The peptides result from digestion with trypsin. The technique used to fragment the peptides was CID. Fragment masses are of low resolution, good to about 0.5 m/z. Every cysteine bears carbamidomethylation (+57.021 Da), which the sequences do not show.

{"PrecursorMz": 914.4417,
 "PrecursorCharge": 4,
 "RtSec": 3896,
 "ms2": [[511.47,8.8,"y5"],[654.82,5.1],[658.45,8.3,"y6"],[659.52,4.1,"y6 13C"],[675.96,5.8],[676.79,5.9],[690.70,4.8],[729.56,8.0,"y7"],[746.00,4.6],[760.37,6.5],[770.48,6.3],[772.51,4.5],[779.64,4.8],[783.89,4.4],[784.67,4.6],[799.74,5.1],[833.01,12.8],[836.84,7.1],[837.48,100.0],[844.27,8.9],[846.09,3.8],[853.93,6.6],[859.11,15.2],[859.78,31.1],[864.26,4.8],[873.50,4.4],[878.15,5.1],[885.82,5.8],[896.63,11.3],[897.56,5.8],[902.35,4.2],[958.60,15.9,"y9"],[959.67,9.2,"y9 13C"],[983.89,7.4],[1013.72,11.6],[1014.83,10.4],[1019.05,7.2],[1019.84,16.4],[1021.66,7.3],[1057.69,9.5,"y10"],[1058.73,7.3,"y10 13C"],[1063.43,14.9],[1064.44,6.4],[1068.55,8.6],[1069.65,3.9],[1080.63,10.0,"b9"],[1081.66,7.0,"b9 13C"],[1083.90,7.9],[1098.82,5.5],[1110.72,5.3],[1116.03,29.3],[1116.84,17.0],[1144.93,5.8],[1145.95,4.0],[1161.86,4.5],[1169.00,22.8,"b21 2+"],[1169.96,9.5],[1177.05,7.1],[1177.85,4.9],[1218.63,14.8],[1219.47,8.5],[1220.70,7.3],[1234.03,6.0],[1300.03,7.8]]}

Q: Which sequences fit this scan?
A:
1. FYPGEEKNDPELAKAFAELADVYVNDAFGAAHR, firm

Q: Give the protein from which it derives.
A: Phosphoglycerate kinase (pgk, P40924), residues 119 to 151.

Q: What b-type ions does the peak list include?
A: b9 and b21.

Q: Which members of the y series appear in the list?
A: y5, y6, y7, y9 and y10.